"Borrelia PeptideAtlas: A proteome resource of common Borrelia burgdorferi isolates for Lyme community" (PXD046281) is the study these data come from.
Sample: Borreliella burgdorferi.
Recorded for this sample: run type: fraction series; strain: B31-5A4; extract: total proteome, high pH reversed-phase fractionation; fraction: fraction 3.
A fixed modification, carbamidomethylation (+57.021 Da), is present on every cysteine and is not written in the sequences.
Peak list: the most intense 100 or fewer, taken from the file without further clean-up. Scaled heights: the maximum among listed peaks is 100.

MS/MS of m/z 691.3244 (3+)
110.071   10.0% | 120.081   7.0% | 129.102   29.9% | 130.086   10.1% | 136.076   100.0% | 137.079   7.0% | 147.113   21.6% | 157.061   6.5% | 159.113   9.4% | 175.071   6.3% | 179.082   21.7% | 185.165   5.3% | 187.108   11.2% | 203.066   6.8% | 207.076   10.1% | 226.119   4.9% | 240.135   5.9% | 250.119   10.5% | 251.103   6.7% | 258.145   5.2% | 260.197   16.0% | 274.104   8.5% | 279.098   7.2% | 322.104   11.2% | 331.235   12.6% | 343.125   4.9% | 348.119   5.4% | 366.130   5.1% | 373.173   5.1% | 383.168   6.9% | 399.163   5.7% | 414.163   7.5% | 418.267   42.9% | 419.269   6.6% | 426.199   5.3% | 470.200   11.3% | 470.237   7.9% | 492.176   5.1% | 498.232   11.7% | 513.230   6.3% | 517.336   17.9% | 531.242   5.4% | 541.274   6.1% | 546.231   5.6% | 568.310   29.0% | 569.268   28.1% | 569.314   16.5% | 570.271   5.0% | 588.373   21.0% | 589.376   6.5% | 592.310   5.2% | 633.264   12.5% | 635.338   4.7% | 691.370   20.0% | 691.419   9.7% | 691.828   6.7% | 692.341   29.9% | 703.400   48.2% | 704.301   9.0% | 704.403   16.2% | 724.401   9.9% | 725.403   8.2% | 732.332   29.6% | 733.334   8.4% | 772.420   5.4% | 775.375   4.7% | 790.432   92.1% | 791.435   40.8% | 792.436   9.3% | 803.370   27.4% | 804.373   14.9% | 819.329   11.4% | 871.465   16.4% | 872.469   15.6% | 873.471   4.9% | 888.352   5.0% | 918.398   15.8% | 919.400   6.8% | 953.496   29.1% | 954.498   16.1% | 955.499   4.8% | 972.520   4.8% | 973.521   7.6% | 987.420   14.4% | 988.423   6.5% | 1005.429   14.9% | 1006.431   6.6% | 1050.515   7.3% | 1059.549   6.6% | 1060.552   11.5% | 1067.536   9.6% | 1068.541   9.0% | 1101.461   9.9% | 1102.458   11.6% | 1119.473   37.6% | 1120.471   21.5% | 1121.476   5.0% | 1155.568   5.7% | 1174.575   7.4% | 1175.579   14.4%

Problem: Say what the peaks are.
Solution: 147.113 y1; 260.197 y2; 331.235 y3; 418.267 y4; 517.336 y5; 588.373 y6; 703.400 y7; 790.432 y8; 953.496 y9; 1067.536 y10; 187.108 b2; 498.232 b5; 569.268 b6; 732.332 b7; 803.370 b8; 918.398 b9; 1005.429 b10; 1119.473 b11; 129.102 y1-18; 130.086 y1-17; 772.420 y8-18; 1050.515 y10-17; 987.420 b10-18; 1101.461 b11-18; 633.264 b12-17^2; 159.113 a2; 470.237 a5; 541.274 a6; 775.375 a8; 157.061 internal SS-18; 175.071 internal SS; 203.066 internal N[Deamidated]S; 240.135 internal AVS-18; 251.103 internal YS; 258.145 internal AVS; 274.104 internal AN[Deamidated]S; 348.119 internal YSD-18; 366.130 internal YSD; 373.173 internal SDAV; 383.168 internal SSHA; 399.163 internal SSSH; 110.071 immonium H; 136.076 immonium Y; 137.079 immonium Y iso1; 419.269 y4 iso1; 570.271 b6 iso1; 589.376 y6 iso1; 704.403 y7 iso1; 733.334 b7 iso1; 791.435 y8 iso1; 792.436 y8 iso2; 804.373 b8 iso1; 919.400 b9 iso1; 954.498 y9 iso1; 955.499 y9 iso2; 988.423 b10-18 iso1; 1006.431 b10 iso1; 1068.541 y10 iso1; 1102.458 b11-18 iso1; 1120.471 b11 iso1; 1121.476 b11 iso2

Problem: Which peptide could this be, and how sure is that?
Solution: {"VSSSHAYAN[Deamidated]SNYSDAVSALK": 0.99}

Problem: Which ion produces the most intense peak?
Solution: The ion immonium Y gives the peak at m/z 136.076; it corresponds to the immonium ion of tyrosine.

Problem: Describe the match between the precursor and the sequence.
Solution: The error is +0.9 ppm relative to the theoretical m/z of 691.3238.

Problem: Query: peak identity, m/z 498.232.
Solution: The peak at m/z 498.232 is assigned to b5, which represents the first 5 residues (VSSSH), charge 1+.